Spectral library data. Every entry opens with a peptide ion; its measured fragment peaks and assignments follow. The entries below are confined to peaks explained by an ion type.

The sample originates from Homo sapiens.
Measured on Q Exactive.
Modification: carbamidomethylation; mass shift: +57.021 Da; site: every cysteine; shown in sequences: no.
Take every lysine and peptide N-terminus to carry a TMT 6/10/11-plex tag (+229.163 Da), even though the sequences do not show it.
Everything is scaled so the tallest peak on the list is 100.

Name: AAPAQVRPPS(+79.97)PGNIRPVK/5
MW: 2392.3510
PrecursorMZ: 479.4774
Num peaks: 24
101.071 9 Imm-Q
112.087 3 Imm-R-17
141.102 1 int(AP-28)
169.097 1 int(AP)
195.113 1 int(PP)
230.170 29 cleaved tag
254.161 3 int(RP)
256.178 7 int(VR)
273.212 4 a1
301.208 20 b1
344.249 11 a2
372.245 100 b2
376.276 23 y1
384.233 2 int(QVR)
469.297 2 b3
506.826 2 y7^2+
512.340 4 a4
540.335 14 b4
555.354 5 y8^2+
572.397 10 y3
589.863 1 y9-98^2+
630.339 2 y9-17^2+
668.394 1 b5
686.919 1 y11-98^2+
Certainty: 99%